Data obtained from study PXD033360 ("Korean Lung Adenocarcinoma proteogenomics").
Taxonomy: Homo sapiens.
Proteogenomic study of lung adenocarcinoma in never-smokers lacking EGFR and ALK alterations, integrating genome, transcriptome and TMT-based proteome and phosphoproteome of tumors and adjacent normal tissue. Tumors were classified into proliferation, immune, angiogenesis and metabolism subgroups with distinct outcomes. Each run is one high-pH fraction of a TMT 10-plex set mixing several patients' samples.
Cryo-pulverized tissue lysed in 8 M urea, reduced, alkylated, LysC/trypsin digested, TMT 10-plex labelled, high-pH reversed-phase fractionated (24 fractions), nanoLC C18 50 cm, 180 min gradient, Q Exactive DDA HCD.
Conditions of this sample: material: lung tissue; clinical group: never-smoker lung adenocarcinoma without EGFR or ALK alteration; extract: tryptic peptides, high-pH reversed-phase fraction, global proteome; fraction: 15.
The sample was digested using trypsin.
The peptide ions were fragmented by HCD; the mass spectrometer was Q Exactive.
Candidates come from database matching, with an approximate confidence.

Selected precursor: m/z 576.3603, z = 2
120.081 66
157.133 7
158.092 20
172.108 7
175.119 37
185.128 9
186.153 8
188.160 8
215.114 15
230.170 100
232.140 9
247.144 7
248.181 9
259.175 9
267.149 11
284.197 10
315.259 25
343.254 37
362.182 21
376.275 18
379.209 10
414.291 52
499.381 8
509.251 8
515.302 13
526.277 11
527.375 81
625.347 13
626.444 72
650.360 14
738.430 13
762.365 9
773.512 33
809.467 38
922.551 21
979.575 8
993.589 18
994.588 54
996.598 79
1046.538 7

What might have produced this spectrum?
{"[TMT6plex]-LAIVFFGR": "99%"}

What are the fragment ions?
120.08 imm(F), 157.13 int AI-CO, 158.09 y_1-NH3, 175.12 y_1, 185.13 int AI, 215.11 y_2-NH3, 230.17 whole tag, 232.14 y_2, 247.14 int VF, 284.20 int AIV, 315.26 a_1, 343.25 b_1, 362.18 y_3-NH3, 379.21 y_3, 414.29 b_2, 499.38 a_3, 509.25 y_4-NH3, 526.28 y_4, 527.38 b_3, 625.35 y_5, 626.44 b_4, 738.43 y_6, 773.51 b_5, 809.47 y_7

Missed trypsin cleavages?
No site was missed.

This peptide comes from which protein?
Amine oxidase [copper-containing] 3 (AOC3, Q16853), residues 125 to 132.

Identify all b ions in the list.
b1, b2, b3, b4 and b5.